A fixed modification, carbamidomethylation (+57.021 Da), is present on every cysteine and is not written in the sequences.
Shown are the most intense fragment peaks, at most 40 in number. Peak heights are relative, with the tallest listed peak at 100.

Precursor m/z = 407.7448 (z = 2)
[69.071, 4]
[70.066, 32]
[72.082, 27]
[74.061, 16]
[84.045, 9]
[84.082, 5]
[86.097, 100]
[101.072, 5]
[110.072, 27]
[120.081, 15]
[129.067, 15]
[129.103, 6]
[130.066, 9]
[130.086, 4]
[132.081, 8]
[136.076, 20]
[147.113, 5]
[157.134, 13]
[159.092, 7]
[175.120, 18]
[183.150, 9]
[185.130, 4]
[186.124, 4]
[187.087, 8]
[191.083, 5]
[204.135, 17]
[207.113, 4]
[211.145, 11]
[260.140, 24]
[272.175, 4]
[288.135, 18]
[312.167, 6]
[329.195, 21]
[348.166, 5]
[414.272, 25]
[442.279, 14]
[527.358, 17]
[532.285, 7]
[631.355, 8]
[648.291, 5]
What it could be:
- TWLPLGK, about even
- TWLPIGK, less likely
I/L variants: identical fragment masses.
Measured neutral mass: 813.475 Da
What each peak is, assuming the first: imm. P 70.066, a1 74.061, imm. K-NH3 84.082, imm. L/I 86.097, y1-H2O 129.103, y1-NH3 130.086, y1 147.113, imm. W 159.092, internal LP-CO 183.150, y2-H2O 186.124, y2 204.135, internal LP 211.145, a2 260.140, b2 288.135, y4 414.272, y5 527.358

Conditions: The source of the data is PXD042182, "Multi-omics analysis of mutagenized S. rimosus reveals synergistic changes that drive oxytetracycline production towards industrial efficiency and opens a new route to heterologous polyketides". The sample derives from Streptomyces rimosus subsp. rimosus. The digest was prepared with trypsin. The data come from Q Exactive HF. Multiply charged fragments may be listed at their singly charged m/z, since the data were charge-deconvoluted.